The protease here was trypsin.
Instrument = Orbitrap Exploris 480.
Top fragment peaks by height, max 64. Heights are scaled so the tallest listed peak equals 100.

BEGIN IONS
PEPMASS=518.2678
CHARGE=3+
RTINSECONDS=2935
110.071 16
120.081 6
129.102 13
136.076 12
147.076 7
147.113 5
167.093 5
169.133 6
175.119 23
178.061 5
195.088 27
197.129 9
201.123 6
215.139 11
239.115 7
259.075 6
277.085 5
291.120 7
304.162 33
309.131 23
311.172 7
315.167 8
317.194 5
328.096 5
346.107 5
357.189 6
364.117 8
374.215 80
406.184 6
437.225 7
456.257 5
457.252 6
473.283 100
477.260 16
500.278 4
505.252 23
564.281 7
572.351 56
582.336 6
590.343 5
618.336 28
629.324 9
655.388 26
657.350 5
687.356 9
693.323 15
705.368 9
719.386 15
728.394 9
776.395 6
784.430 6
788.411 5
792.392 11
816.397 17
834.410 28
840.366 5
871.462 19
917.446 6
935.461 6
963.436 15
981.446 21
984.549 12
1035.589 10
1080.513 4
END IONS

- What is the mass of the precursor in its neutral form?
  1551.782 Da, calculated as (m/z − 1.00728) × 3.

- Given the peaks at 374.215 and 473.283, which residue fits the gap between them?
  Difference 99.068, in line with valine (V) (residue mass 99.068).

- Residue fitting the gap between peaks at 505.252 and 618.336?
  The step is 113.084; leucine or isoleucine (L/I) has residue mass 113.084 and matches it.

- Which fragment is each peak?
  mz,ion
110.071,H immonium
167.093,a2
169.133,int PV-28
175.119,y1
195.088,b2
197.129,int PV
201.123,int LS
259.075,int EM(ox)-18
277.085,int EM(ox)
291.120,b3-18
309.131,b3
311.172,int NPV
317.194,y3
346.107,int SEM(ox)-18
357.189,y4-17
364.117,int SEM(ox)
374.215,y4
406.184,b4
456.257,y5-17
473.283,y5
477.260,a5
505.252,b5
572.351,y6
590.343,a6
618.336,b6
655.388,y7-64
687.356,b7-18
705.368,b7
719.386,y7
784.430,y8-64
816.397,b8-18
834.410,b8
871.462,y9-64
917.446,y9-18
935.461,y9
963.436,b9-18
981.446,b9
984.549,y10-64
1080.513,b10

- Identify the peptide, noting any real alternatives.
  1) GHNPVLSEM(ox)VVGAAR, probability 99%

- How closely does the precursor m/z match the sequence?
  m/z calculated: 518.2682. Resulting error: -0.8 ppm.

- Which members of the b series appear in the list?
  b2, b3, b4, b5, b6, b7, b8, b9 and b10.

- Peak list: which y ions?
  y1, y3, y4, y5, y6, y7 and y9.